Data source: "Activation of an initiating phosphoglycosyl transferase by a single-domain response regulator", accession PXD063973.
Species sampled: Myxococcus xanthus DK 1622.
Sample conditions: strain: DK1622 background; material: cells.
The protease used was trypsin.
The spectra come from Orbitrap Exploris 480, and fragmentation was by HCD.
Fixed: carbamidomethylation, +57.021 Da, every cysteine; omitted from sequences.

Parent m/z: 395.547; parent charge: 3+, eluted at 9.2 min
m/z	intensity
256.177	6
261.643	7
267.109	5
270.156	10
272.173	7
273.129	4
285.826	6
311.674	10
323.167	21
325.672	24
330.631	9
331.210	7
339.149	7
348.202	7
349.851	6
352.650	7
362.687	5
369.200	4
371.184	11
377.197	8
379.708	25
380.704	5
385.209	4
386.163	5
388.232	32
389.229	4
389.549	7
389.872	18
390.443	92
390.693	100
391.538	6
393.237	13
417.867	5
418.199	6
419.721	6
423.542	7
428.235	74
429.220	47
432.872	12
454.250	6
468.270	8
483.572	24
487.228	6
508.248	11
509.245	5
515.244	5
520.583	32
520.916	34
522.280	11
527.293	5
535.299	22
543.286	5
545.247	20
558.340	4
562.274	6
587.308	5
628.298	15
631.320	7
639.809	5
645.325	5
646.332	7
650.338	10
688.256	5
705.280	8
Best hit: VRHEQFGVGR
Match probability: 99%
Modifications: none | Intensity explained: 29% | Bond coverage: 7 of 9 | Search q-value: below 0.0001 | Source protein: DNA 3'-5' helicase (pcrA, Q1DC55) | Location: 740-749 | Species: Myxococcus xanthus | Residues whose order the peaks leave open: V8-R10
Identified fragments: [(256.177, "b2"), (261.643, "b4++"), (325.672, "b5++"), (331.210, "y3"), (388.232, "y4"), (389.549, "parent-H2O+++"), (389.872, "parent-NH3+++"), (390.693, "b6-NH3++"), (393.237, "b3"), (522.280, "b4"), (535.299, "y5"), (543.286, "y9++"), (646.332, "y6-NH3"), (650.338, "b5")]